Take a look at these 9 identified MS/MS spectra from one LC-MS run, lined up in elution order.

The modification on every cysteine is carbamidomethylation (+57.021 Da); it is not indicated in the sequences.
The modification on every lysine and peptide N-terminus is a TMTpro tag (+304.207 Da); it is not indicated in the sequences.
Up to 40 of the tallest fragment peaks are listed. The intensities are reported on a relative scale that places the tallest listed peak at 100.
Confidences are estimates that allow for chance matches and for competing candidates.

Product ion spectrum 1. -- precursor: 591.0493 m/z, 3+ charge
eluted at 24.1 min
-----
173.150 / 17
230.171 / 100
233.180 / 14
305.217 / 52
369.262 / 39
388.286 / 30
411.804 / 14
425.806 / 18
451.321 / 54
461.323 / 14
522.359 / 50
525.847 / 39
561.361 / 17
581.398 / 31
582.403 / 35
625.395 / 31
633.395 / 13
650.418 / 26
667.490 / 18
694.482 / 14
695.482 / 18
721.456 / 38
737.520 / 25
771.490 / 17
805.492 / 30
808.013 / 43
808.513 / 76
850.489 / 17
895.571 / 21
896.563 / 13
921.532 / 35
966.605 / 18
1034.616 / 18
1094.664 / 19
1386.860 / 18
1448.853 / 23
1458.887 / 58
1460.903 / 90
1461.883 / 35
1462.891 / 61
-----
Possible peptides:
1. KIAEAQAK (almost certain, 99%)
Monoisotopic mass: 1770.1185 Da
Matched intensity: 37%
Source protein: Arginine and glutamate-rich protein 1 (Arglu1, Q3UL36)
Assignments:
-----
173.150 / 17 ?
230.171 / 100 ?
233.180 / 14 ?
305.217 / 52 intact tag
369.262 / 39 b1 2+
388.286 / 30 ?
411.804 / 14 ?
425.806 / 18 b2 2+
451.321 / 54 y1
461.323 / 14 b3 2+
522.359 / 50 y2
525.847 / 39 b4 2+
561.361 / 17 b5 2+
581.398 / 31 ?
582.403 / 35 ?
625.395 / 31 b6 2+
633.395 / 13 y3-NH3
650.418 / 26 y3
667.490 / 18 ?
694.482 / 14 ?
695.482 / 18 ?
721.456 / 38 y4
737.520 / 25 b1
771.490 / 17 ?
805.492 / 30 ?
808.013 / 43 ?
808.513 / 76 ?
850.489 / 17 y5
895.571 / 21 ?
896.563 / 13 ?
921.532 / 35 y6
966.605 / 18 ?
1034.616 / 18 y7
1094.664 / 19 ?
1386.860 / 18 ?
1448.853 / 23 ?
1458.887 / 58 ?
1460.903 / 90 ?
1461.883 / 35 ?
1462.891 / 61 ?
-----

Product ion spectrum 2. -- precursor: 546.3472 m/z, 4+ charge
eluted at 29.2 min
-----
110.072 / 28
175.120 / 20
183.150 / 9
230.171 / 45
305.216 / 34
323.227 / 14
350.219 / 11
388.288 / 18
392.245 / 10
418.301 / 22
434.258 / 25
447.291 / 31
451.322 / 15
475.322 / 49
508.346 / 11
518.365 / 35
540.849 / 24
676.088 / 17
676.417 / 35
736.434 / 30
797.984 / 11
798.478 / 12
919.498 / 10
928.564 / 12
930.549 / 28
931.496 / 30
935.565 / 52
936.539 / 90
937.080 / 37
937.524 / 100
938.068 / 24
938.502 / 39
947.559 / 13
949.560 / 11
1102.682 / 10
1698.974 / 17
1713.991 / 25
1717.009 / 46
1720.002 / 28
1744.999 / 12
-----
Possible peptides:
1. EITKPLRPMGK (highly likely, 90%)
Monoisotopic mass: 2181.3489 Da
Matched intensity: 14%
Source protein: Eukaryotic translation initiation factor 4 gamma 1 (Eif4g1, Q6NZJ6)
Assignments:
-----
110.072 / 28 ?
175.120 / 20 ?
183.150 / 9 ?
230.171 / 45 ?
305.216 / 34 intact tag
323.227 / 14 ?
350.219 / 11 ?
388.288 / 18 ?
392.245 / 10 ?
418.301 / 22 ?
434.258 / 25 b1
447.291 / 31 ?
451.322 / 15 y1
475.322 / 49 ?
508.346 / 11 y2
518.365 / 35 ?
540.849 / 24 b4 2+
676.088 / 17 ?
676.417 / 35 ?
736.434 / 30 y4
797.984 / 11 ?
798.478 / 12 ?
919.498 / 10 ?
928.564 / 12 ?
930.549 / 28 ?
931.496 / 30 ?
935.565 / 52 ?
936.539 / 90 ?
937.080 / 37 ?
937.524 / 100 ?
938.068 / 24 ?
938.502 / 39 ?
947.559 / 13 ?
949.560 / 11 ?
1102.682 / 10 y7
1698.974 / 17 ?
1713.991 / 25 ?
1717.009 / 46 ?
1720.002 / 28 ?
1744.999 / 12 ?
-----

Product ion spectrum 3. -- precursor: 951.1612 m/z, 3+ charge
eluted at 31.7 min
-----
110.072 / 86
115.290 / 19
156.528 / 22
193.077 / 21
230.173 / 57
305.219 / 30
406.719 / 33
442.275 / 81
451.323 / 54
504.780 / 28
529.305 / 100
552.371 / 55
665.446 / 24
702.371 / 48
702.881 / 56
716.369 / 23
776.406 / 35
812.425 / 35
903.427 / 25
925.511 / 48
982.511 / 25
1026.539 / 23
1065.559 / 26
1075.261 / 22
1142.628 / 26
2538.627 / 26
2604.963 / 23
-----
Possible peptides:
1. HSPGEITGPGGHFMTSDSSLTK (highly likely, 90%)
Monoisotopic mass: 2850.4467 Da
Matched intensity: 61%
Source protein: Microtubule-associated protein 1A (Map1a, Q9QYR6)
Assignments:
-----
110.072 / 86 immonium H
115.290 / 19 ?
156.528 / 22 ?
193.077 / 21 ?
230.173 / 57 ?
305.219 / 30 ?
406.719 / 33 b5 2+
442.275 / 81 b1
451.323 / 54 y1
504.780 / 28 b7-H2O 2+
529.305 / 100 b2
552.371 / 55 y2
665.446 / 24 y3
702.371 / 48 ?
702.881 / 56 ?
716.369 / 23 b12 2+
776.406 / 35 ?
812.425 / 35 b5
903.427 / 25 ?
925.511 / 48 b6
982.511 / 25 ?
1026.539 / 23 b7
1065.559 / 26 b8-H2O
1075.261 / 22 ?
1142.628 / 26 y8
2538.627 / 26 ?
2604.963 / 23 ?
-----

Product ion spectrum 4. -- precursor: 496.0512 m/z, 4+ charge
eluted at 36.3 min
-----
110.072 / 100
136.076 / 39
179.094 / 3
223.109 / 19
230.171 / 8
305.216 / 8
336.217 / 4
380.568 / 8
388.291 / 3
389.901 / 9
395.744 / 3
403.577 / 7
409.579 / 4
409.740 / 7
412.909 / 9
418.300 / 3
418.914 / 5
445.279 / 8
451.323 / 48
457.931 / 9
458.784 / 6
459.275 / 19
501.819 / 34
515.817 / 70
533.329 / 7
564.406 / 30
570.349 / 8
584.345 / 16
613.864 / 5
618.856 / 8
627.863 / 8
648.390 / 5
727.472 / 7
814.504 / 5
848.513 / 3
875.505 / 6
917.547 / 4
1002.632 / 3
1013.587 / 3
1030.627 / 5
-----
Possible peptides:
1. IDREVLHSYLK (almost certain, 99%)
Monoisotopic mass: 1980.1653 Da
Matched intensity: 73%
Source protein: Mitochondrial-processing peptidase subunit alpha (Pmpca, Q9DC61)
Assignments:
-----
110.072 / 100 immonium H
136.076 / 39 immonium Y
179.094 / 3 ?
223.109 / 19 ?
230.171 / 8 ?
305.216 / 8 intact tag
336.217 / 4 b3-H2O 2+
380.568 / 8 ?
388.291 / 3 ?
389.901 / 9 b7 3+
395.744 / 3 ?
403.577 / 7 ?
409.579 / 4 ?
409.740 / 7 b4 2+
412.909 / 9 ?
418.300 / 3 b1
418.914 / 5 b8 3+
445.279 / 8 ?
451.323 / 48 y1
457.931 / 9 ?
458.784 / 6 ?
459.275 / 19 b5 2+
501.819 / 34 ?
515.817 / 70 b6 2+
533.329 / 7 b2
564.406 / 30 y2
570.349 / 8 ?
584.345 / 16 b7 2+
613.864 / 5 ?
618.856 / 8 b8-H2O 2+
627.863 / 8 b8 2+
648.390 / 5 ?
727.472 / 7 y3
814.504 / 5 y4
848.513 / 3 ?
875.505 / 6 ?
917.547 / 4 b5
1002.632 / 3 a6
1013.587 / 3 ?
1030.627 / 5 b6
-----

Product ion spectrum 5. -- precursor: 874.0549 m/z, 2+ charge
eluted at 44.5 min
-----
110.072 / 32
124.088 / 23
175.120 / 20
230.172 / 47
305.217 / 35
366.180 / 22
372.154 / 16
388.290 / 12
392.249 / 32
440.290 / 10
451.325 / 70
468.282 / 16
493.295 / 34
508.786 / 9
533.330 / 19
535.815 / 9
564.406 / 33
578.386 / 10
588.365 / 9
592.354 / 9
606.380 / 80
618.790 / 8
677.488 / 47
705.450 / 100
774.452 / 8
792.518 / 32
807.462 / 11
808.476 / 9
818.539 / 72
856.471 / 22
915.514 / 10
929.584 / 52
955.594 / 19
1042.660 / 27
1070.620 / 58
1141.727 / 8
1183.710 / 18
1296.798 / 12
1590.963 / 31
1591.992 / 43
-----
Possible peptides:
1. STLVLHDLLK (almost certain, 99%)
Monoisotopic mass: 1746.0901 Da
Matched intensity: 72%
Assignments:
-----
110.072 / 32 immonium H
124.088 / 23 ?
175.120 / 20 ?
230.172 / 47 ?
305.217 / 35 intact tag
366.180 / 22 internal LHD
372.154 / 16 ?
388.290 / 12 ?
392.249 / 32 b1
440.290 / 10 ?
451.325 / 70 y1
468.282 / 16 ?
493.295 / 34 b2
508.786 / 9 ?
533.330 / 19 ?
535.815 / 9 b7 2+
564.406 / 33 y2
578.386 / 10 a3
588.365 / 9 b3-H2O
592.354 / 9 b8 2+
606.380 / 80 b3
618.790 / 8 ?
677.488 / 47 y3
705.450 / 100 b4
774.452 / 8 ?
792.518 / 32 y4
807.462 / 11 ?
808.476 / 9 ?
818.539 / 72 b5
856.471 / 22 ?
915.514 / 10 ?
929.584 / 52 y5
955.594 / 19 b6
1042.660 / 27 y6
1070.620 / 58 b7
1141.727 / 8 y7
1183.710 / 18 b8
1296.798 / 12 b9
1590.963 / 31 ?
1591.992 / 43 ?
-----

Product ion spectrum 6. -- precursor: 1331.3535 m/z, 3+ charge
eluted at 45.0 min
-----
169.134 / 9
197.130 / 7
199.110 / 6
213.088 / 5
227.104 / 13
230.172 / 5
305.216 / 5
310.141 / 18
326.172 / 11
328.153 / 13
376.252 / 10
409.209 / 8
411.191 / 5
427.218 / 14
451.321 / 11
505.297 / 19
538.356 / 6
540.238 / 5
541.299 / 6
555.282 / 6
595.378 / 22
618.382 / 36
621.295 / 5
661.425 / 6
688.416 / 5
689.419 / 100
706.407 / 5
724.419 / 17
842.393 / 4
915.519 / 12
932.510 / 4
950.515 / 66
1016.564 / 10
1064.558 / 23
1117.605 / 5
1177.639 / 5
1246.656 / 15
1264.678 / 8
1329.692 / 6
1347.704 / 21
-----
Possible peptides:
1. AELAPETTETPVETPETVQATDLSLNPEEGSK (almost certain, 99%)
Monoisotopic mass: 3991.0294 Da
Matched intensity: 91%
Source protein: Proline-rich transmembrane protein 2 (Prrt2, E9PUL5)
Assignments:
-----
169.134 / 9 internal PV-CO
197.130 / 7 internal PV
199.110 / 6 internal TP
213.088 / 5 ?
227.104 / 13 internal PE
230.172 / 5 ?
305.216 / 5 intact tag
310.141 / 18 internal PET-H2O
326.172 / 11 internal PVE
328.153 / 13 internal PET
376.252 / 10 b1
409.209 / 8 ?
411.191 / 5 ?
427.218 / 14 internal ETPV
451.321 / 11 y1
505.297 / 19 b2
538.356 / 6 y2
540.238 / 5 ?
541.299 / 6 ?
555.282 / 6 internal PETVQ
595.378 / 22 y3
618.382 / 36 b3
621.295 / 5 ?
661.425 / 6 a4
688.416 / 5 ?
689.419 / 100 b4
706.407 / 5 y4-H2O
724.419 / 17 y4
842.393 / 4 ?
915.519 / 12 b6
932.510 / 4 y6-H2O
950.515 / 66 y6
1016.564 / 10 b7
1064.558 / 23 y7
1117.605 / 5 b8
1177.639 / 5 y8
1246.656 / 15 b9
1264.678 / 8 y9
1329.692 / 6 b10-H2O
1347.704 / 21 b10
-----

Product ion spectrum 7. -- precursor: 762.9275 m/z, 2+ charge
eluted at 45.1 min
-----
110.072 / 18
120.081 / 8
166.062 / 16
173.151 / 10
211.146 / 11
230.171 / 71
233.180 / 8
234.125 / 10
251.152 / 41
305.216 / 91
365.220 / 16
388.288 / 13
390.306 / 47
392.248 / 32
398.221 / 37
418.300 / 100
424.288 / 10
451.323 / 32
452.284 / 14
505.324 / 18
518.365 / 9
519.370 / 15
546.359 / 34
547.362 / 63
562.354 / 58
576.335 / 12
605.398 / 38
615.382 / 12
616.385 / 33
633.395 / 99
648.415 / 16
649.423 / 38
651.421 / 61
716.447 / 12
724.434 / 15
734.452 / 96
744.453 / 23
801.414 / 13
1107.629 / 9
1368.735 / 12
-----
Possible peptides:
1. FFSDCLK (highly likely, 90%)
Monoisotopic mass: 1523.8303 Da
Matched intensity: 14%
Source protein: Inactive dipeptidyl peptidase 10 (Dpp10, Q6NXK7)
Assignments:
-----
110.072 / 18 ?
120.081 / 8 immonium F
166.062 / 16 ?
173.151 / 10 ?
211.146 / 11 ?
230.171 / 71 ?
233.180 / 8 ?
234.125 / 10 ?
251.152 / 41 ?
305.216 / 91 intact tag
365.220 / 16 ?
388.288 / 13 ?
390.306 / 47 ?
392.248 / 32 ?
398.221 / 37 ?
418.300 / 100 ?
424.288 / 10 a1
451.323 / 32 y1
452.284 / 14 b1
505.324 / 18 ?
518.365 / 9 ?
519.370 / 15 ?
546.359 / 34 ?
547.362 / 63 ?
562.354 / 58 ?
576.335 / 12 ?
605.398 / 38 ?
615.382 / 12 ?
616.385 / 33 ?
633.395 / 99 ?
648.415 / 16 ?
649.423 / 38 ?
651.421 / 61 ?
716.447 / 12 ?
724.434 / 15 y3
734.452 / 96 ?
744.453 / 23 ?
801.414 / 13 b4
1107.629 / 9 ?
1368.735 / 12 ?
-----

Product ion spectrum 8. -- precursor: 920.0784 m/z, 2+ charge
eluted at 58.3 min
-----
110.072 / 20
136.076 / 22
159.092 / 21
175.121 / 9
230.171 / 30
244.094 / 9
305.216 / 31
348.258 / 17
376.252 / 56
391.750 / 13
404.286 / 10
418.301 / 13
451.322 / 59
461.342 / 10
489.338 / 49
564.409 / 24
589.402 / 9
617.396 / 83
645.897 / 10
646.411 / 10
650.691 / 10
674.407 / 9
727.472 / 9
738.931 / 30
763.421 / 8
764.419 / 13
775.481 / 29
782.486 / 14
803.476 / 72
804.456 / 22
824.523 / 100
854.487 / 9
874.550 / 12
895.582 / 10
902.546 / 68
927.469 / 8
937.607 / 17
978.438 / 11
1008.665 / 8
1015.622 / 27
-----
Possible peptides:
1. ALQWVIPYIK (almost certain, 99%)
Monoisotopic mass: 1838.1315 Da
Matched intensity: 72%
Source protein: CAAX box 1 homolog A (Human) (Rtl8b, Q9D1F0)
Assignments:
-----
110.072 / 20 ?
136.076 / 22 immonium Y
159.092 / 21 immonium W
175.121 / 9 ?
230.171 / 30 ?
244.094 / 9 ?
305.216 / 31 intact tag
348.258 / 17 a1
376.252 / 56 b1
391.750 / 13 ?
404.286 / 10 ?
418.301 / 13 ?
451.322 / 59 y1
461.342 / 10 a2
489.338 / 49 b2
564.409 / 24 y2
589.402 / 9 a3
617.396 / 83 b3
645.897 / 10 ?
646.411 / 10 ?
650.691 / 10 ?
674.407 / 9 ?
727.472 / 9 y3
738.931 / 30 ?
763.421 / 8 ?
764.419 / 13 ?
775.481 / 29 a4
782.486 / 14 ?
803.476 / 72 b4
804.456 / 22 ?
824.523 / 100 y4
854.487 / 9 ?
874.550 / 12 a5
895.582 / 10 ?
902.546 / 68 b5
927.469 / 8 ?
937.607 / 17 y5
978.438 / 11 ?
1008.665 / 8 ?
1015.622 / 27 b6
-----

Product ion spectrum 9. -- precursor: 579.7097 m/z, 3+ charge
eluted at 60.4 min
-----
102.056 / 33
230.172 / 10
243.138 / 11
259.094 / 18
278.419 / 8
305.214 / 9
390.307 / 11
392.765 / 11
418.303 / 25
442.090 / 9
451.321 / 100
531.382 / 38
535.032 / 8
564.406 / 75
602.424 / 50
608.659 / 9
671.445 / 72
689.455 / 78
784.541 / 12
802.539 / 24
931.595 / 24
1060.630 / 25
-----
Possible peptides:
1. LLASLEELIK (almost certain, 99%)
Monoisotopic mass: 1736.0945 Da
Matched intensity: 90%
Assignments:
-----
102.056 / 33 immonium E
230.172 / 10 ?
243.138 / 11 internal LE
259.094 / 18 internal EE
278.419 / 8 ?
305.214 / 9 intact tag
390.307 / 11 a1
392.765 / 11 ?
418.303 / 25 b1
442.090 / 9 ?
451.321 / 100 y1
531.382 / 38 b2
535.032 / 8 ?
564.406 / 75 y2
602.424 / 50 b3
608.659 / 9 ?
671.445 / 72 b4-H2O
689.455 / 78 b4
784.541 / 12 ?
802.539 / 24 b5
931.595 / 24 b6
1060.630 / 25 b7
-----

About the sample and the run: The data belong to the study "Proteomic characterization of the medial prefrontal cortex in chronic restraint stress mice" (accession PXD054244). Organism of origin: Mus musculus. The sample: material: medial prefrontal cortex. Proteolytic enzyme: trypsin. The experiment used Orbitrap Fusion Lumos as its mass spectrometer.